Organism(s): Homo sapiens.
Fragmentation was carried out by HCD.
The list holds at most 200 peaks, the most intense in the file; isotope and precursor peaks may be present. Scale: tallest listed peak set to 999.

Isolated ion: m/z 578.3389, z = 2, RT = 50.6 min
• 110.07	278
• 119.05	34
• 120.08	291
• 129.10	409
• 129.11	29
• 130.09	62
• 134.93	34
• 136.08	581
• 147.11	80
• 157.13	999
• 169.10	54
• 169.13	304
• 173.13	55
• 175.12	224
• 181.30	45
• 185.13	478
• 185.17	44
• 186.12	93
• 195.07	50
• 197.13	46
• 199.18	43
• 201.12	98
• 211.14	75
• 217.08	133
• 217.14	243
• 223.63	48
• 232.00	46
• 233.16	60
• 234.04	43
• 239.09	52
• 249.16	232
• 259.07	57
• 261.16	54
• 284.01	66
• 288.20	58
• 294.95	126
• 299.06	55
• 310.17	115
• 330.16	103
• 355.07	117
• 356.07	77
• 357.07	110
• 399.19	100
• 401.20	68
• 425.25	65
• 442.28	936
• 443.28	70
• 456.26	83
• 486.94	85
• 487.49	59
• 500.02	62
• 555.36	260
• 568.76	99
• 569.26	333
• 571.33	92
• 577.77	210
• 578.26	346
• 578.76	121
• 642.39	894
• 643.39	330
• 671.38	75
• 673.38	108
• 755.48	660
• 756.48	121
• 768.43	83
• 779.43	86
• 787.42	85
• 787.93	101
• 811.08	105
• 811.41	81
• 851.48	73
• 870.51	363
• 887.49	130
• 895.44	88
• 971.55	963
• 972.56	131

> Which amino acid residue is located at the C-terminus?
Arginine, i.e. R.

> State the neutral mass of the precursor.
It is 1154.663 Da, since (m/z − 1.00728) × 2 gives that value.

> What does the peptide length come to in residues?
Its length is 11 residues.

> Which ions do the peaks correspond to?
175.12: y1 +R
442.28: y4 +PLG
555.36: y5 +L
642.39: y6 +S
755.48: y7 +L
870.51: y8 +D
971.55: y9 +T
185.13: b2 +AI
401.20: b4 +TD
425.25: y4-NH3
157.13: a2
173.13: internal LS-CO
201.12: internal LS
211.14: internal LP
217.08: internal TD
330.16: internal ITD
443.28: y4 isotope
643.39: y6 isotope
756.48: y7 isotope
972.56: y9 isotope

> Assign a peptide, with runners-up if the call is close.
* AITDLSLPLGR (very strong)

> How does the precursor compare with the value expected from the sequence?
Compared with the calculated m/z (578.3402), the error amounts to -2.3 ppm.

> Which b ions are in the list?
b2 and b4.